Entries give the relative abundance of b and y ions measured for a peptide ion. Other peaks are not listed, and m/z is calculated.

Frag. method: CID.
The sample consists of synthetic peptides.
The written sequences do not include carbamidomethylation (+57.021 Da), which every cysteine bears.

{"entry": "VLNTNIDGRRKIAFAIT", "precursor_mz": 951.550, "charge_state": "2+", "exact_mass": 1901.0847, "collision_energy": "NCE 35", "ms2": [[304.187,35,"y3"],[327.203,218,"b3"],[428.250,283,"b4"],[451.255,170,"y4"],[460.290,185,"y8++"],[492.267,41,"b9++"],[522.292,59,"y5"],[538.340,37,"y9++"],[542.293,493,"b5"],[566.851,5000,"y10++"],[570.318,169,"b10++"],[624.365,230,"y11++"],[634.365,1161,"b11++"],[635.376,128,"y6"],[655.377,684,"b6"],[680.907,334,"y12++"],[690.907,561,"b12++"],[726.426,757,"b13++"],[737.928,270,"y13++"],[763.471,830,"y7"],[770.404,2145,"b7"],[788.452,539,"y14++"],[799.960,688,"b14++"],[827.426,878,"b8"],[835.478,3596,"b15++"],[845.473,821,"y15++"],[892.021,9999,"b16++"],[919.572,2697,"y8"],[983.527,345,"b9"],[1075.673,100,"y9"],[1132.695,8139,"y10"],[1139.628,742,"b10"],[1247.722,174,"y11"],[1267.723,154,"b11"],[1360.806,184,"y12"],[1380.807,63,"b12"],[1474.849,31,"y13"],[1598.912,22,"b14"],[1669.950,91,"b15"],[1689.939,18,"y15"]]}

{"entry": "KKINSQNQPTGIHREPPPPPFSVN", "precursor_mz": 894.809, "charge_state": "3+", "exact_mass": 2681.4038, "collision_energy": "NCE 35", "ms2": [[257.197,61,"b2"],[286.182,12,"b5++"],[319.161,85,"y3"],[350.211,5,"b6++"],[370.281,110,"b3"],[407.233,48,"b7++"],[466.230,28,"y4"],[471.262,52,"b8++"],[484.324,101,"b4"],[563.282,572,"y5"],[570.312,47,"b10++"],[571.356,109,"b5"],[598.823,69,"b11++"],[655.365,385,"b12++"],[660.335,1265,"y6"],[687.352,402,"y12++"],[699.415,132,"b6"],[723.894,539,"b13++"],[743.894,78,"y13++"],[757.388,1457,"y7"],[772.404,203,"y14++"],[801.945,754,"b14++"],[822.928,10,"y15++"],[854.441,1045,"y8"],[866.466,9999,"b15++"],[871.455,281,"y16++"],[914.992,2112,"b16++"],[935.484,594,"y17++"],[941.516,647,"b8"],[951.493,2241,"y9"],[963.519,2871,"b17++"],[992.505,153,"y18++"],[1012.045,4694,"b18++"],[1038.569,76,"b9"],[1056.535,97,"y19++"],[1060.572,2328,"b19++"],[1080.536,169,"y10"],[1109.098,92,"b20++"],[1139.617,217,"b10"],[1157.072,554,"y21++"],[1182.632,3625,"b21++"],[1196.638,201,"b11"],[1213.614,1104,"y22++"],[1236.637,740,"y11"],[1275.682,1351,"b23++"],[1277.662,269,"y23++"],[1309.722,271,"b12"],[1373.696,194,"y12"],[1446.781,38,"b13"],[1486.780,19,"y13"],[1543.802,23,"y14"],[1602.882,15,"b14"],[1644.849,9,"y15"],[1731.925,62,"b15"],[1741.902,14,"y16"]]}

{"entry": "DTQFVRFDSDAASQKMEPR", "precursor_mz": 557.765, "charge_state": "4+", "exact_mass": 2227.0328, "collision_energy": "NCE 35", "ms2": [[175.119,950,"y1"],[201.111,423,"y3++"],[217.082,3037,"b2"],[220.788,52,"y5+++"],[263.474,404,"y6+++"],[272.172,5751,"y2"],[316.164,213,"y8+++"],[330.679,390,"y5++"],[345.140,1896,"b3"],[374.193,1633,"b6++"],[378.185,278,"y10+++"],[394.708,438,"y6++"],[401.214,1794,"y3"],[407.196,624,"y11+++"],[438.224,1225,"y7++"],[445.538,1501,"y12+++"],[447.727,1160,"b7++"],[473.742,2182,"y8++"],[492.209,2922,"b4"],[494.561,1151,"y13+++"],[505.241,4104,"b8++"],[509.261,4472,"y9++"],[532.255,2392,"y4"],[546.595,6000,"y14+++"],[548.757,6489,"b9++"],[566.774,3750,"y10++"],[591.277,2644,"b5"],[606.270,672,"b10++"],[609.949,6630,"b16+++"],[610.290,6630,"y11++"],[641.789,2580,"b11++"],[652.963,3000,"b17+++"],[660.350,1628,"y5"],[667.804,3491,"y12++"],[677.307,1893,"b12++"],[685.314,957,"b18+++"],[720.823,1293,"b13++"],[741.338,9999,"y13++"],[747.378,818,"b6"],[784.852,293,"b14++"],[788.408,311,"y6"],[819.389,107,"y14++"],[848.900,357,"b15++"],[875.440,184,"y7"],[894.447,192,"b7"],[914.420,644,"b16++"],[942.457,214,"y16++"],[946.477,126,"y8"],[1009.474,331,"b8"],[1017.515,87,"y9"],[1096.506,45,"b9"],[1132.542,48,"y10"],[1334.600,16,"y12"]]}

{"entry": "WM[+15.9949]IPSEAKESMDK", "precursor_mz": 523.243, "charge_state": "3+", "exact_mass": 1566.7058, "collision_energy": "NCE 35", "ms2": [[147.113,17,"y1"],[197.094,106,"y3++"],[262.140,212,"y2"],[305.131,134,"y5++"],[334.122,2737,"b2"],[369.179,556,"y6++"],[393.180,276,"y3"],[404.697,8495,"y7++"],[447.206,1734,"b3"],[469.218,754,"y8++"],[480.212,3601,"y4"],[480.236,3601,"b8++"],[512.734,783,"y9++"],[544.758,636,"b9++"],[561.261,9940,"y10++"],[588.274,141,"b10++"],[609.255,1888,"y5"],[617.803,9457,"y11++"],[631.291,295,"b5"],[653.794,479,"b11++"],[691.321,9999,"y12++"],[711.307,2489,"b12++"],[737.350,277,"y6"],[760.333,1642,"b6"],[808.387,336,"y7"],[831.371,504,"b7"],[937.430,81,"y8"],[959.466,45,"b8"],[1024.462,87,"y9"],[1088.508,209,"b9"],[1121.514,454,"y10"]]}

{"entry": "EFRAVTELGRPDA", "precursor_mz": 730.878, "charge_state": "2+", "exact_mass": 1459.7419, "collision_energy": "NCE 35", "ms2": [[205.082,1,"y2"],[277.118,52,"b2"],[302.135,612,"y3"],[379.196,62,"y7++"],[417.211,74,"b7++"],[433.219,528,"b3"],[458.236,171,"y4"],[479.254,52,"y9++"],[502.264,200,"b9++"],[504.257,228,"b4"],[515.257,718,"y5"],[580.315,3608,"b10++"],[592.823,445,"y11++"],[603.325,285,"b5"],[628.341,2727,"y6"],[666.357,9999,"y12++"],[686.354,9257,"b12++"],[704.373,530,"b6"],[757.384,391,"y7"],[833.415,2029,"b7"],[858.432,1382,"y8"],[946.499,449,"b8"],[957.500,734,"y9"],[1003.521,452,"b9"],[1028.537,1428,"y10"],[1159.622,60,"b10"],[1184.638,6,"y11"],[1256.675,8,"b11"],[1331.707,3,"y12"],[1371.702,3,"b12"]]}

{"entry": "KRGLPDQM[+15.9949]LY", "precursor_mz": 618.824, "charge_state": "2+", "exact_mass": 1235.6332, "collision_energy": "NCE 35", "ms2": [[182.081,124,"y1"],[285.203,450,"b2"],[295.165,1048,"y2"],[334.198,124,"b6++"],[342.225,210,"b3"],[398.227,416,"b7++"],[442.201,427,"y3"],[455.309,4465,"b4"],[471.745,2778,"b8++"],[528.287,9999,"b9++"],[552.362,2037,"b5"],[570.259,2250,"y4"],[667.389,8998,"b6"],[685.286,71,"y5"],[782.339,2878,"y6"],[795.447,1399,"b7"],[895.423,123,"y7"],[942.483,894,"b8"],[952.444,319,"y8"],[1055.567,132,"b9"],[1108.546,474,"y9"]]}

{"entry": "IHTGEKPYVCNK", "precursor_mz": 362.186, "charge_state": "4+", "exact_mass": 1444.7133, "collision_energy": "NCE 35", "ms2": [[126.079,34,"b2++"],[131.081,70,"y2++"],[147.113,263,"y1"],[176.603,55,"b3++"],[205.113,131,"b4++"],[211.097,444,"y3++"],[251.150,760,"b2"],[255.141,71,"b7+++"],[260.631,153,"y4++"],[261.156,1178,"y2"],[269.635,314,"b5++"],[303.493,146,"y7+++"],[333.682,1323,"b6++"],[342.519,981,"b9+++"],[346.508,1434,"y8+++"],[352.198,428,"b3"],[365.515,44,"y9+++"],[382.208,273,"b7++"],[399.197,900,"y10+++"],[409.219,170,"b4"],[421.186,6835,"y3"],[444.884,4851,"y11+++"],[454.737,2773,"y7++"],[463.740,9999,"b8++"],[513.274,1315,"b9++"],[519.258,170,"y8++"],[520.255,440,"y4"],[538.262,415,"b5"],[547.769,286,"y9++"],[593.290,193,"b10++"],[598.292,53,"y10++"],[650.311,45,"b11++"],[666.357,19,"b6"],[683.318,42,"y5"],[763.410,8,"b7"],[780.371,16,"y6"],[908.466,5,"y7"]]}